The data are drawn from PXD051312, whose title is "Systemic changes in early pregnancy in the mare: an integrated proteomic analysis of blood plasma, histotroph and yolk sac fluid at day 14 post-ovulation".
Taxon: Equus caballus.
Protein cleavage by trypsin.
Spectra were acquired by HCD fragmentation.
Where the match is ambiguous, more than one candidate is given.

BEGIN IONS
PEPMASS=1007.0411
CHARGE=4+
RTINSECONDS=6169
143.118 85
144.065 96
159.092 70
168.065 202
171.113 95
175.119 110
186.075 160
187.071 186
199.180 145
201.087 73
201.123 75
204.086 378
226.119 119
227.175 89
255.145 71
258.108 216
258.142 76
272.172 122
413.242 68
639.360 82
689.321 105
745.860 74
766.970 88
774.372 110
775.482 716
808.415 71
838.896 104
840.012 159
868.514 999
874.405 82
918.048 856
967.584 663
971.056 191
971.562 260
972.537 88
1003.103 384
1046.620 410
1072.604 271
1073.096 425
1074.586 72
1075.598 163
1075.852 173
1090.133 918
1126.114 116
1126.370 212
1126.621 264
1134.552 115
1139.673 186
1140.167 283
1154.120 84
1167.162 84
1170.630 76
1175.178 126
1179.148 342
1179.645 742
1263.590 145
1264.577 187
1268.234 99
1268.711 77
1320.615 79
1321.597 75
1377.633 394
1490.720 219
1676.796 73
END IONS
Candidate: ILTVEDHYYEGGIGEAVSSAVVGEPGVTVTRLAVGKVPR (99%)
PTMs: none
Elemental formula: C179H290N48O57
Bond coverage: 20 of 38
Source protein: Transketolase (TKT, A0A9L0SW60)
Location: 556-594
Protein's organism: Equus caballus
Assignments:
m/z 868.51: y17²⁺
m/z 1090.13: y22²⁺
m/z 918.05: y18²⁺
m/z 775.48: y15²⁺
m/z 967.58: y19²⁺
m/z 1046.62: y21²⁺
m/z 1377.63: b12
m/z 1003.10: y20²⁺
m/z 1140.17: y23²⁺ M+1
m/z 1490.72: b13
m/z 258.11: internal GEA
m/z 1139.67: y23²⁺
m/z 187.07: internal EG
m/z 840.01: y16²⁺
m/z 199.18: a2
m/z 1263.59: b10
m/z 1175.18: y24²⁺
m/z 272.17: y2
m/z 1134.55: b9
m/z 774.37: b14²⁺
m/z 175.12: y1
m/z 689.32: b12²⁺
m/z 838.90: b15²⁺
m/z 1268.23: y26²⁺
m/z 171.11: internal GI
m/z 227.18: b2
m/z 766.97: y15-NH3²⁺
m/z 143.12: internal GI-CO
m/z 874.41: b16²⁺
m/z 1320.62: b11
m/z 201.12: internal TV
m/z 745.86: b13²⁺
m/z 201.09: internal EA
m/z 1676.80: b15
m/z 808.42: b7
m/z 255.15: y2-NH3